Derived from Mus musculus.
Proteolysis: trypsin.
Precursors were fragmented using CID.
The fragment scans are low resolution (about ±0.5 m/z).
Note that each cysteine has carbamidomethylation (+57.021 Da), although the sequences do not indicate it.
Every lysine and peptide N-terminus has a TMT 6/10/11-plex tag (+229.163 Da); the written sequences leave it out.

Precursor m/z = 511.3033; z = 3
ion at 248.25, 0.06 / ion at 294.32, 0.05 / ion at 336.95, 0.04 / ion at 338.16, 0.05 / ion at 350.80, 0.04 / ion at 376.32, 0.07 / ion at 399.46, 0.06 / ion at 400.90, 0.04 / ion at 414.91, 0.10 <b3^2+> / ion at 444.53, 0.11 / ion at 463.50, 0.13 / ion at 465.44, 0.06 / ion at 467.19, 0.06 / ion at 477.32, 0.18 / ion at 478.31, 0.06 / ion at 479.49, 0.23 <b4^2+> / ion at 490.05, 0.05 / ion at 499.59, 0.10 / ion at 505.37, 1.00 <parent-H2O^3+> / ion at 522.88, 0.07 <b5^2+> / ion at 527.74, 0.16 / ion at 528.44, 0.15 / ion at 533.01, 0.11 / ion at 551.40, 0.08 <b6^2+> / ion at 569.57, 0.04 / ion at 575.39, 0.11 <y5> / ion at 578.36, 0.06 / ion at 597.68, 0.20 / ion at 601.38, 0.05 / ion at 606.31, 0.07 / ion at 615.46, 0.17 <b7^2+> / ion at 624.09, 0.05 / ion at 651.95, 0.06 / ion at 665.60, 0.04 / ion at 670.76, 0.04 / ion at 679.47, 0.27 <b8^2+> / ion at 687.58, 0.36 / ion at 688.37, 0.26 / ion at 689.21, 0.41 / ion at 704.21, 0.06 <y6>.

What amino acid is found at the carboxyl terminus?
It is arginine (R).

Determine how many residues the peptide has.
9 residues.

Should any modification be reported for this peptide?
None.

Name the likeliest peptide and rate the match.
* KLQESGQQR [firm, 99%]

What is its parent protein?
Chitobiosyldiphosphodolichol beta-mannosyltransferase (Alg1, Q921Q3), residues 440 to 448.